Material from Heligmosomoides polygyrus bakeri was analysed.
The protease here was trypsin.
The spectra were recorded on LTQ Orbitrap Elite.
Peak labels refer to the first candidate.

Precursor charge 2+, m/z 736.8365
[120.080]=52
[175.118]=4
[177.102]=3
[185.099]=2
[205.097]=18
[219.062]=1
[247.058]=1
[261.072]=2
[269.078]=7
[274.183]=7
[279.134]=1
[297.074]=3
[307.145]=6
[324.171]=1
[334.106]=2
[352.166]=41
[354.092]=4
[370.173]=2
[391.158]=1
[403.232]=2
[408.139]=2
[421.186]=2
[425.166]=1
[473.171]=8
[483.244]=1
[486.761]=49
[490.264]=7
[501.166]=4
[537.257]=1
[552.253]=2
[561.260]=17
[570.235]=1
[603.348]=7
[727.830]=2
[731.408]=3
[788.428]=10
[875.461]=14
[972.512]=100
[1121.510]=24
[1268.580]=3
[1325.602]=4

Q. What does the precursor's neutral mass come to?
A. 1471.658 Da, the result of (m/z minus 1.00728) times 2.

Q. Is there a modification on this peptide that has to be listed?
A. Yes. The peptide carries the following: methylthio (MMTS) blocking on C4.

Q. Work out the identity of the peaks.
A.
- y1, 175.12
- y3, 403.23
- y4, 490.26
- y5, 603.35
- y6, 731.41
- y7, 788.43
- y8, 875.46
- y9, 972.51
- y9²⁺, 486.76
- y10, 1121.51
- y10²⁺, 561.26
- y11, 1268.58
- y12, 1325.60
- b2, 205.10
- b3, 352.17
- b4, 501.17
- y10-H2O²⁺, 552.25
- a2, 177.10
- a3, 324.17
- a4, 473.17
- precursor-H2O²⁺, 727.83
- int. C(+45.99)P-CO, 219.06
- int. C(+45.99)P, 247.06
- int. FC(+45.99)-CO, 269.08
- int. FC(+45.99), 297.07
- int. GFC(+45.99), 354.09
- int. PSGQ, 370.17
- immonium F, 120.08

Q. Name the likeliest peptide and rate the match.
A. FGFC(+45.99)PSGQLSEVR, probability 99%